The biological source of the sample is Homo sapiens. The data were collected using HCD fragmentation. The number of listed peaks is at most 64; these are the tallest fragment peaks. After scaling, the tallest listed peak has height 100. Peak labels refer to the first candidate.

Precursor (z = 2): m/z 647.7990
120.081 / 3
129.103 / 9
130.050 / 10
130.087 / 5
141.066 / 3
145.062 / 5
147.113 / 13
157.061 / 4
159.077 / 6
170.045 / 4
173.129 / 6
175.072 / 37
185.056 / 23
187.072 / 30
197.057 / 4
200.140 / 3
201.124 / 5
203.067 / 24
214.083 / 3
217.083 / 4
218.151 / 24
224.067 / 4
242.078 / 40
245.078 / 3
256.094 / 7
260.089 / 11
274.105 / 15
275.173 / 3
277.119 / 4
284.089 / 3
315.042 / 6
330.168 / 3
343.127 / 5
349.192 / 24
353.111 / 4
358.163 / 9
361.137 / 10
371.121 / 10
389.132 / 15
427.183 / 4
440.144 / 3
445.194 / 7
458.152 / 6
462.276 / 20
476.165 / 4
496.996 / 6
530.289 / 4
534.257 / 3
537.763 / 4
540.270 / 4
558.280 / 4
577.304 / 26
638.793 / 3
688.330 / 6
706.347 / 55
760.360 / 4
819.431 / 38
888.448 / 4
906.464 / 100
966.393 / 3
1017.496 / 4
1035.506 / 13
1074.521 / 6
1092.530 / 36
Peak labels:
- 147.113: y1
- 218.151: y2
- 349.192: y3
- 462.276: y4
- 577.304: y5
- 706.347: y6
- 819.431: y7
- 906.464: y8
- 1035.506: y9
- 1092.530: y10
- 203.067: b2
- 260.089: b3
- 389.132: b4
- 476.165: b5
- 129.103: y1-18
- 130.087: y1-17
- 200.140: y2-18
- 201.124: y2-17
- 688.330: y6-18
- 888.448: y8-18
- 1017.496: y9-18
- 1074.521: y10-18
- 537.763: y10-18^2
- 185.056: b2-18
- 242.078: b3-18
- 371.121: b4-18
- 458.152: b5-18
- 175.072: a2
- 361.137: a4
- 638.793: parent-18^2
- 145.062: SG internal
- 159.077: GE-28 internal
- 187.072: GE internal
- 217.083: ES internal
- 245.078: ED internal
- 256.094: SGE-18 internal
- 274.105: SGE internal
- 330.168: ESL internal
- 358.163: LED internal
- 445.194: SLED internal
Proposed peptide: DSGESLEDLMAK (0.99)
Modifications: none
Calculated monoisotopic mass: 1293.5758 Da
Bond coverage: 10 of 11
From protein: Ubiquitin-like modifier-activating enzyme 5 (UBA5, Q9GZZ9)
Position in protein: 389-400
Order not shown by the fragments: D1-S2